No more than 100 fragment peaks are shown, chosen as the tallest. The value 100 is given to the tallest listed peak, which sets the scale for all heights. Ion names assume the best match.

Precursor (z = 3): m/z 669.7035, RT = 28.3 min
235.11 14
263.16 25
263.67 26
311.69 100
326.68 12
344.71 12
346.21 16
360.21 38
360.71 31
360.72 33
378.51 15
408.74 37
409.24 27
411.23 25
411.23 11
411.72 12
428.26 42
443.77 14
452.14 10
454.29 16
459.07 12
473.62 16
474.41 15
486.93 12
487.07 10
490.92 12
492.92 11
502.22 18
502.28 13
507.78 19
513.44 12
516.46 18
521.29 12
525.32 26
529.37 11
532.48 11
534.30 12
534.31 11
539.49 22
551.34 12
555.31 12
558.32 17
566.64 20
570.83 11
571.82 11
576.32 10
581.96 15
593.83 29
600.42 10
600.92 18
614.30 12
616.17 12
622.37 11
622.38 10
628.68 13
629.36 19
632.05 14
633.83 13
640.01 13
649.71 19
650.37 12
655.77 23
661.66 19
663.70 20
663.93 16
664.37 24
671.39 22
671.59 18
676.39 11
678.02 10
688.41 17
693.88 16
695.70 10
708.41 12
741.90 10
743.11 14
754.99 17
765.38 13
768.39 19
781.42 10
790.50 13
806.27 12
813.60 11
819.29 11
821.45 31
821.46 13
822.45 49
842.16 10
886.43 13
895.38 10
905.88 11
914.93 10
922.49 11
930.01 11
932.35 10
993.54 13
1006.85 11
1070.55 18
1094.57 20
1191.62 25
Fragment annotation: b(6)^2+ (311.69), b(4) (428.26), b(7)^2+ (360.21), b(8)^2+ (408.74), y(8) (821.45), b(12)^2+ (593.83), b(5) (525.32), y(12) (1191.62), y(8)^2+ (411.23), b(5)^2+ (263.16), y(11) (1094.57), p-H2O^3+ (663.70), b(10)^2+ (507.78), y(10) (993.54), b(11)-H2O^2+ (534.30), b(4)-NH3 (411.23), y(9) (922.49), b(6) (622.37), y(16)-H2O^2+ (781.42), y(15)^2+ (741.90)
Likeliest peptide: SRLAPPPPPTATPGTPHLLS
Estimated confidence: very likely
Modifications: none
Chemical formula: C91H147N25O26
Calculated mass: 2006.0949 Da
Precursor mass error: -3.1 ppm
Share of listed intensity explained: 30%
Neutral mass: 2006.089 Da

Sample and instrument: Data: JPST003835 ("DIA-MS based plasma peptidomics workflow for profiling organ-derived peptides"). The sample originates from Mus musculus. Sample details: material: kidney; extract: endogenous peptide extract. Sample preparation did not include digestion with a protease. Instrument for these spectra: timsTOF HT.